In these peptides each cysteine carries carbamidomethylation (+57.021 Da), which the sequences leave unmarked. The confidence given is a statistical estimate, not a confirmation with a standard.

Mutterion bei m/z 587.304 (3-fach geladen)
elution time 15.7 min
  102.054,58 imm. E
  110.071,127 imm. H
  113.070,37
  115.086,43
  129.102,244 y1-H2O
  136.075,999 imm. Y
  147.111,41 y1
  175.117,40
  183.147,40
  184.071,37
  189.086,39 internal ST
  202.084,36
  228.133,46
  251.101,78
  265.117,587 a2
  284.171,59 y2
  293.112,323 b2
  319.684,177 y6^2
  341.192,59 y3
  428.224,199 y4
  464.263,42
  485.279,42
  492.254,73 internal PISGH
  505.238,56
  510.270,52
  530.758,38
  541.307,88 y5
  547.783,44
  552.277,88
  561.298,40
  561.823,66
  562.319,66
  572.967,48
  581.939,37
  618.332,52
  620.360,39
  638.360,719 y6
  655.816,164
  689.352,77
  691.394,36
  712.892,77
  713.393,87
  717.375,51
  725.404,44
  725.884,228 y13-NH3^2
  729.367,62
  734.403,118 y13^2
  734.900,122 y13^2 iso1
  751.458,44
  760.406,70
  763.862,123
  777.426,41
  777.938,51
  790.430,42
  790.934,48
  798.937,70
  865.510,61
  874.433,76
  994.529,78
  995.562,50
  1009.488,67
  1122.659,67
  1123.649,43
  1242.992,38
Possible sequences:
- YESTRKEN[+0.9840]LPISGHK: highly likely, 90%
Molecular formula: C76H122N22O26
Intensity explained: 62%
Backbone bonds with an ion: 7 of 14
Protein: Filaggrin (FLG, P20930)
Location: 86-100

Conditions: Taxonomy: Homo sapiens. Ions fragmented via HCD.